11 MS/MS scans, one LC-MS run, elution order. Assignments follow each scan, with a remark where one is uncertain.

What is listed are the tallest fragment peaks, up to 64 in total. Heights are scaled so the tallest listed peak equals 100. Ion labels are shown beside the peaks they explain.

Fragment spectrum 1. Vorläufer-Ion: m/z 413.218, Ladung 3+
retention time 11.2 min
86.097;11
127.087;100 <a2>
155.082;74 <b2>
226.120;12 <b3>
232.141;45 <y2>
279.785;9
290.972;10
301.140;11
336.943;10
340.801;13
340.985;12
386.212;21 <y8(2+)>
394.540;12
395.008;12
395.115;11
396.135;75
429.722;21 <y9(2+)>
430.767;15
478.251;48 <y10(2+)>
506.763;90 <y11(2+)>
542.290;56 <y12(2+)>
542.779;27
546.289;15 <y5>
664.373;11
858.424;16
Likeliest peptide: GPAGPSGPAGK[Methyl]DGR
Probability correct: 65%
Other candidates: GPAGPSGPAGKD[Methyl]GR 20%
Positional isomers that this scan does not fully resolve.
From protein: Collagen alpha-2(I) chain (COL1A2, P08123)
Protein's organism: Homo sapiens

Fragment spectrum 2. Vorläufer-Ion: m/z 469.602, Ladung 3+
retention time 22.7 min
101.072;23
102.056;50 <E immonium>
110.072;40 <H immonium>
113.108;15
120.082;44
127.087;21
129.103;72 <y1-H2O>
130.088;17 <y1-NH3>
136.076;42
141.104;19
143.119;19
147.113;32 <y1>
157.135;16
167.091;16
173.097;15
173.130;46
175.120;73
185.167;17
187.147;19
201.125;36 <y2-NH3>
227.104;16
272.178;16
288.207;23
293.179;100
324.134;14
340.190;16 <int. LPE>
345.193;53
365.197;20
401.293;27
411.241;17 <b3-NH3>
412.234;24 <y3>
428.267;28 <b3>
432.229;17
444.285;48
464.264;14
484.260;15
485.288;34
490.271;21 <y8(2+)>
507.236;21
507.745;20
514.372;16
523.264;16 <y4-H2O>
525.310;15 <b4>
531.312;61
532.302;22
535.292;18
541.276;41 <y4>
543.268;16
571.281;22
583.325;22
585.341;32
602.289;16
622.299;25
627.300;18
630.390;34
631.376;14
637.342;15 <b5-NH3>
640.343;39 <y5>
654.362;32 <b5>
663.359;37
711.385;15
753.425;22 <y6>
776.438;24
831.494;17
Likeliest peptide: KWLPELVEH[Carbamidomethyl]AK
Probability correct: 75%

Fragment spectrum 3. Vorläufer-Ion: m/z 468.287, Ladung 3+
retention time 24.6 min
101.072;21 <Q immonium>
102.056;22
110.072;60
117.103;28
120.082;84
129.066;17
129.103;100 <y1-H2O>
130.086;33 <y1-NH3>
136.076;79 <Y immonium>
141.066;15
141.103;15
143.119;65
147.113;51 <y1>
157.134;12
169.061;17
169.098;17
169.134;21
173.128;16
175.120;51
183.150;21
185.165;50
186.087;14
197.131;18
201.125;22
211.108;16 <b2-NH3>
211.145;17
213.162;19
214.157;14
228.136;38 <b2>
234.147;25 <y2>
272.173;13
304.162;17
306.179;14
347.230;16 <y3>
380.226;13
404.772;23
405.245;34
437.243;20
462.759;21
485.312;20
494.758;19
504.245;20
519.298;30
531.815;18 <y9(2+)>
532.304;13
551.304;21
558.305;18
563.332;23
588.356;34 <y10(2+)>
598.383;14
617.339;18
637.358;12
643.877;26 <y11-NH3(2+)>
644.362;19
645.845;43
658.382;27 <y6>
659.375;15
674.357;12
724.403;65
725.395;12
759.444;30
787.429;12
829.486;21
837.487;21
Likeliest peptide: VQIVYK[Methyl]PVDLSK
Probability correct: 85%
From protein: Microtubule-associated protein tau (MAPT, P10636)
Protein's organism: Homo sapiens

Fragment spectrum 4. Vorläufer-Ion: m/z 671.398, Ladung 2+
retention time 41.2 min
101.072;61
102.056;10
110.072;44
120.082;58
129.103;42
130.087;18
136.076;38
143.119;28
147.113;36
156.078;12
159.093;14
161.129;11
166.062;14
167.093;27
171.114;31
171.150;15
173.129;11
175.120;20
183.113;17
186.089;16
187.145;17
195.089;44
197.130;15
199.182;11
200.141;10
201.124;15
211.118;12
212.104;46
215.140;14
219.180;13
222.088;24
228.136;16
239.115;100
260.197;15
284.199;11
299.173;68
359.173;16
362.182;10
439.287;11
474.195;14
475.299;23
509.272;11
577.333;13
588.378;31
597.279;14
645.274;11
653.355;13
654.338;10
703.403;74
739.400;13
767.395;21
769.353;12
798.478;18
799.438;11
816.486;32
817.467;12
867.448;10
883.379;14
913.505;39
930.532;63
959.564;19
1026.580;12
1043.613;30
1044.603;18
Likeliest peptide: none found

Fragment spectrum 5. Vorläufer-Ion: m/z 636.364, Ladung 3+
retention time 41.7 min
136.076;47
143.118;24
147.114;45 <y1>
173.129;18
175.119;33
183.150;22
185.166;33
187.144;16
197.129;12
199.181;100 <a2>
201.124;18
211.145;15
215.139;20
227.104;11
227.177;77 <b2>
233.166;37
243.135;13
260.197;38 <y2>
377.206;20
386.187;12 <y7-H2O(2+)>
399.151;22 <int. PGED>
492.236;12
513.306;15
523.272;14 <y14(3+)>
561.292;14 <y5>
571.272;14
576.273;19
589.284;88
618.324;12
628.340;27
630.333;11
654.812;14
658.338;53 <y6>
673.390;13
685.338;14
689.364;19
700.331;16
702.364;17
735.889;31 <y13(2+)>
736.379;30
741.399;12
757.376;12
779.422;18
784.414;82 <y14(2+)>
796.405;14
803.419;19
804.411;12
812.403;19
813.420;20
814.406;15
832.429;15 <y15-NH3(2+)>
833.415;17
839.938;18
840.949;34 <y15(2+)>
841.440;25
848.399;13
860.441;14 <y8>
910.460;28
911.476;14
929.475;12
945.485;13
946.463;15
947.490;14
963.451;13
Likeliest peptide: IILPPEK[Methyl]ELAMPGEDLK
Probability correct: 20%
Other candidates: IILPPE[Methyl]KELAMPGEDLK 10%; IILPPEKE[Methyl]LAMPGEDLK 10%
Positional isomers that this scan does not fully resolve.

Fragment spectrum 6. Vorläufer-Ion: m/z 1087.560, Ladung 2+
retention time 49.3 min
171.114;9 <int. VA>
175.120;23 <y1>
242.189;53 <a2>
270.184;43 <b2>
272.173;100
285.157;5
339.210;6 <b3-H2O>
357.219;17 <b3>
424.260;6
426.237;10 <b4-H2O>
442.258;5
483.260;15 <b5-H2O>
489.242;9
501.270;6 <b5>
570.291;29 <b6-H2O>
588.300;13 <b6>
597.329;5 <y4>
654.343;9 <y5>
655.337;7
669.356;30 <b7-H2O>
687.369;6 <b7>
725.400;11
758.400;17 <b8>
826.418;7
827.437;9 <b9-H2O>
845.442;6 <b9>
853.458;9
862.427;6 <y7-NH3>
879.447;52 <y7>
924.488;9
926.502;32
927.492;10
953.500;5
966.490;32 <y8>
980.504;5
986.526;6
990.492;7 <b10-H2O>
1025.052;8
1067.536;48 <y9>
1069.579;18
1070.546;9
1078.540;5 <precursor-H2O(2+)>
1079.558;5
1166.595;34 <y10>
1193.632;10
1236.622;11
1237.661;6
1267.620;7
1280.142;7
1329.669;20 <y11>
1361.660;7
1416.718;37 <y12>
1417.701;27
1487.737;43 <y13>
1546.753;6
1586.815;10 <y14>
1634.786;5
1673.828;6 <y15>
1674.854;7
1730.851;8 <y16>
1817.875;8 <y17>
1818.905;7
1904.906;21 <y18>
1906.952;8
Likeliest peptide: [Carbamidomethyl]-VISSGSVASYVTSPQGFQFR
Probability correct: 65%

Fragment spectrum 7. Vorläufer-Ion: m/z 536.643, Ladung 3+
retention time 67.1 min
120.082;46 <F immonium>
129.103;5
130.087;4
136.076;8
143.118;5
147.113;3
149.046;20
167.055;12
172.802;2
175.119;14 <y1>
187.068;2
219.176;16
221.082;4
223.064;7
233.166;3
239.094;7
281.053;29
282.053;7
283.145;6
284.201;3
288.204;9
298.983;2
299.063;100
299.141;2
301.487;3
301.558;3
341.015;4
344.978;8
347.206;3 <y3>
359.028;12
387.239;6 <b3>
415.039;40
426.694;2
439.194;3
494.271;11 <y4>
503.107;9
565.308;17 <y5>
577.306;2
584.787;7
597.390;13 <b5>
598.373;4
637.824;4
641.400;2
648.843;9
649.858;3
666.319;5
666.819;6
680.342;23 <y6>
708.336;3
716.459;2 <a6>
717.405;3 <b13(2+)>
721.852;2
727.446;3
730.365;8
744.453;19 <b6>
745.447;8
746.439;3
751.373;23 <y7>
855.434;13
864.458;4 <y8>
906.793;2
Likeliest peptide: MK[Methyl]LPIFIADAFTAR
Probability correct: 85%
From protein: Phenazine biosynthesis-like domain-containing protein (PBLD, P30039)
Protein's organism: Homo sapiens

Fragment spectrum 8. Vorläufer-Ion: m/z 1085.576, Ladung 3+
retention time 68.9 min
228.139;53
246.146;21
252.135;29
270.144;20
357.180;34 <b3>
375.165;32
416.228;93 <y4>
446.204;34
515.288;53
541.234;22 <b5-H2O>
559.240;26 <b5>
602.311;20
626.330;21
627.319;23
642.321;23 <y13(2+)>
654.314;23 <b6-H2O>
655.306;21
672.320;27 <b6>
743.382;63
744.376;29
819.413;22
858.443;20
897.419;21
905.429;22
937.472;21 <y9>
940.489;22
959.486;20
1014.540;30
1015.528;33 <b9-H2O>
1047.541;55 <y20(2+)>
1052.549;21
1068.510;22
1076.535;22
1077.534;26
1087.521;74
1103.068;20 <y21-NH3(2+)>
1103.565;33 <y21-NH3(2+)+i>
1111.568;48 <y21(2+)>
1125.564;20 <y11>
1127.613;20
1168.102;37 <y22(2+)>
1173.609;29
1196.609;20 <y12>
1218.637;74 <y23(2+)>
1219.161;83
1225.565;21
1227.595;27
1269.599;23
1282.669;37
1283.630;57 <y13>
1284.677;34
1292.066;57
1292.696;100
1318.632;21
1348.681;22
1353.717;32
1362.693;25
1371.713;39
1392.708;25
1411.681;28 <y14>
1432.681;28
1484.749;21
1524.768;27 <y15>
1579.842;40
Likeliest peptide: NLEDSLFTLQSQLQLLQSASTGAQHKPSGR
Probability correct: 90%
From protein: Paralemmin-3 (PALM3, A6NDB9)
Protein's organism: Homo sapiens

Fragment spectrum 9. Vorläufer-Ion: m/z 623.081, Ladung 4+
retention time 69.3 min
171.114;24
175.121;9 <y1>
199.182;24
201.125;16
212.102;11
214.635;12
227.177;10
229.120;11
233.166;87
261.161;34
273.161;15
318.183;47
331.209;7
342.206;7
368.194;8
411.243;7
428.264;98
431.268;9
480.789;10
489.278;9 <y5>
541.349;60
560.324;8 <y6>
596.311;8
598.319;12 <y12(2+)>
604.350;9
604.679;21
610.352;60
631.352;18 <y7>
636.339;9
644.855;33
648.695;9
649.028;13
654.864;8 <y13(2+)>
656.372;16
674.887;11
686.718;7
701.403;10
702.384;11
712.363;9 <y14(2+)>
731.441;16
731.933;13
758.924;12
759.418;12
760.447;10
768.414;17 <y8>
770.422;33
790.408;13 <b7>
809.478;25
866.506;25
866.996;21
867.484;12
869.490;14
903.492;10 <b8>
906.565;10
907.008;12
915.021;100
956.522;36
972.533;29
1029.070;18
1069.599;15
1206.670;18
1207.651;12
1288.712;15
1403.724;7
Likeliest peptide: SGENFK[Methyl]LLYDLADQLHAAVGASR
Probability correct: 30%
Other candidates: SGE[Methyl]NFKLLYDLADQLHAAVGASR 10%
Positional isomers that this scan does not fully resolve.

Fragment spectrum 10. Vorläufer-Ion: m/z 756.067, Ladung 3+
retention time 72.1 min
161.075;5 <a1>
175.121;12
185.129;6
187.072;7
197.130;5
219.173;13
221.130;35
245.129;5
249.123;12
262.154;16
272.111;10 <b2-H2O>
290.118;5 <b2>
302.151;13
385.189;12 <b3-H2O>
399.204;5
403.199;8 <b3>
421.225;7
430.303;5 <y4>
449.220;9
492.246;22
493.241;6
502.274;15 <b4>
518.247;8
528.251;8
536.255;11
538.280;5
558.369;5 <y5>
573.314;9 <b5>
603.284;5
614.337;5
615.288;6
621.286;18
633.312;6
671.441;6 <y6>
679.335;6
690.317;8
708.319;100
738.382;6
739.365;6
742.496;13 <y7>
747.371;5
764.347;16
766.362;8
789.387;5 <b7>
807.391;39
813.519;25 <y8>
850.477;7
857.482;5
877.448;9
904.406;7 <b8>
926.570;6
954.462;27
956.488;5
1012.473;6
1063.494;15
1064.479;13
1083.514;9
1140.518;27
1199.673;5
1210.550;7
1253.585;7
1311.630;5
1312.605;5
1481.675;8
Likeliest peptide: [Carbamidomethyl]-MTLVASEDYGDTLAAIQGLLK
Probability correct: 70%

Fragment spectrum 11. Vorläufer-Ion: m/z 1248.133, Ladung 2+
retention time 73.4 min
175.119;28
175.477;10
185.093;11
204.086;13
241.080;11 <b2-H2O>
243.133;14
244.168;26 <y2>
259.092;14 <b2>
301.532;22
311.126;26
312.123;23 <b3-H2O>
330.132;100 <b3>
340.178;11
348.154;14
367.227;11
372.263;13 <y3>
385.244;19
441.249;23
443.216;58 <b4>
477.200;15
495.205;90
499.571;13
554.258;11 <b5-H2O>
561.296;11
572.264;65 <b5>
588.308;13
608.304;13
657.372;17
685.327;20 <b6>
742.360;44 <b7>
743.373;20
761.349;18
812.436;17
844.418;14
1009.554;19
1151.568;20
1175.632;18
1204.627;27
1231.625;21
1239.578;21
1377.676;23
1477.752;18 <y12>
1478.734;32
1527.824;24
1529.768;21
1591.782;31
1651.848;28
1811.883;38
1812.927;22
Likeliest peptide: [Formyl]-ETAIELGYLTAEQFDEWVKPK
Probability correct: 40%

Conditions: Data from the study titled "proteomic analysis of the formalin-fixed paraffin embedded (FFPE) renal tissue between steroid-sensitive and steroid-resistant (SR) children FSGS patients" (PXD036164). Material from Homo sapiens was analysed. Recorded for this sample: material: kidney biopsy, formalin-fixed paraffin-embedded; clinical group: focal segmental glomerulosclerosis (children). The enzyme used for digestion was trypsin. The instrument was Q Exactive HF, and the fragmentation method was HCD.